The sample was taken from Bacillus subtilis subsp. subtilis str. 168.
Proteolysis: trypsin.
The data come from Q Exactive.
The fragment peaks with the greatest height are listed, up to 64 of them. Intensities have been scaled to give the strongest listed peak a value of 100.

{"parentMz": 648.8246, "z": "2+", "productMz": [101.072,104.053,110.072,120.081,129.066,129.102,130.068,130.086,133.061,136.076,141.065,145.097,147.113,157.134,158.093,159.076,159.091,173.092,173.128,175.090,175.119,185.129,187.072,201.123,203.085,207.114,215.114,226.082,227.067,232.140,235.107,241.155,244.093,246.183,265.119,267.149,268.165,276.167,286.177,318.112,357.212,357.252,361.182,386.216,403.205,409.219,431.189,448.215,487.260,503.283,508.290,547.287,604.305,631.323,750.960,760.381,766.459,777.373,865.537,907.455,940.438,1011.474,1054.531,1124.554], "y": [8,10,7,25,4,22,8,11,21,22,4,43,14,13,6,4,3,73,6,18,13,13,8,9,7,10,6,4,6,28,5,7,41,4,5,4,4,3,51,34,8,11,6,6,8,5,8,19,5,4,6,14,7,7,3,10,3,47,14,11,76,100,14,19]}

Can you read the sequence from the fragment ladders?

Converting the precursor at m/z 648.8246 (2+) to neutral mass gives 1295.635 Da.

The y series is read from the C-terminus and starts from water plus a proton (19.018):
y1 175.119: +156.101 = R
y2 232.140: +57.021 = G
y3 361.182: +129.042 = E
y4 448.215: +87.033 = S
y5 547.287: +99.072 = V
y7 777.373: +230.086 = a gap that fits E + T (order open)
y8 940.438: +163.065 = Y
y9 1011.474: +71.036 = A
y10 1124.554: +113.080 = L/I
What is left from the last y ion to MH+: 172.09 = a gap that fits A + T (order open)

b ladder from the N-terminus, baseline proton = 1.007:
b2 173.092: +172.085 = a gap that fits A + T (order open)
b3 286.177: +113.085 = L/I
b4 357.212: +71.035 = A

These singly charged ions give only part of the sequence: <gap 172.085>LAY<gap 230.086>VSEGR. Any L could be I.

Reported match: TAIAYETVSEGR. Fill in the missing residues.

TA weighs 172.085, for the gap of 172.085.
ET weighs 230.090, for the gap of 230.086.
Whole peptide: calculated 1295.636 Da, measured 1295.635.

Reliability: 0.99
Peak assignments:
mz,ion
136.076,immonium Y
145.097,a2
157.134,int(AI-CO)
158.093,y1-NH3
159.076,int(EG-CO)
173.092,b2
173.128,int(TV-CO)
175.119,y1
185.129,int(AI)
187.072,int(EG)
201.123,int(TV)
207.114,int(AY-CO)
215.114,y2-NH3
232.140,y2
235.107,int(AY)
268.165,b3-H2O
286.177,b3
357.212,b4
361.182,y3
431.189,y4-NH3
448.215,y4
547.287,y5
777.373,y7
940.438,y8
1011.474,y9
1124.554,y10